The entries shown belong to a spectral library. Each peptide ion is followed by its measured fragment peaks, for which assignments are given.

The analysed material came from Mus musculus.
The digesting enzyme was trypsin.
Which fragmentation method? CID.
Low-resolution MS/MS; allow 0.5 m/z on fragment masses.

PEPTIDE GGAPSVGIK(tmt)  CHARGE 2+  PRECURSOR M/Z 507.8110
352.1[1] b5-H2O
370.1[2] b5
376.2[27] y1
377.1[2] y1 M+1
406.3[2] y6-H2O++
415.2[100] y6++
451.0[21] b6-H2O or y7++
452.1[1]
469.0[31] b6
469.9[3] b6 M+1
479.5[2]
489.6[16] y2
498.8[16] precursor-H2O++
526.1[6] b7
546.2[54] y3
547.2[5] y3 M+1
611.2[1]
621.2[6] b8-H2O
639.1[17] b8
640.1[2] b8 M+1
645.4[4] y4
732.3[2] y5
829.5[2] y6
How sure: 99%

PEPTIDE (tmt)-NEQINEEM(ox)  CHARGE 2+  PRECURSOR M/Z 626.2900
195.1[2]
213.1[4]
256.2[3]
259.2[6]
272.2[5]
277.1[16]
295.1[20] y2
327.2[7]
344.2[3] b1
373.1[2]
388.1[3]
398.2[17]
406.1[17] y3-H2O
423.2[2]
424.1[16] y3
469.2[35]
470.2[3]
473.3[6] b2
479.4[6]
491.2[2]
503.1[3]
520.1[8] y4-H2O
521.1[7]
530.1[2]
534.4[2]
535.3[3]
538.1[56] y4
539.0[4] y4 M+1
543.9[16]
572.6[2]
573.9[4]
576.9[2]
583.2[2]
584.2[2] b3-NH3
585.7[4]
591.2[9]
594.3[7]
599.9[16]
601.2[22] b3
604.5[3]
605.7[4]
608.7[38]
614.3[4]
616.3[6]
617.1[70] precursor-H2O++
617.8[70]
620.1[3]
634.2[3] y5-NH3
651.2[14] y5
652.1[3] y5 M+1
714.3[91] b4
779.2[5]
783.3[47]
812.1[2]
828.3[34] b5
829.3[8] b5 M+1
854.3[10]
908.1[2]
925.3[6]
957.5[76] b6
980.3[7]
1069.4[5] b7-NH3
1086.5[100] b7
1088.2[2]
How sure: 99%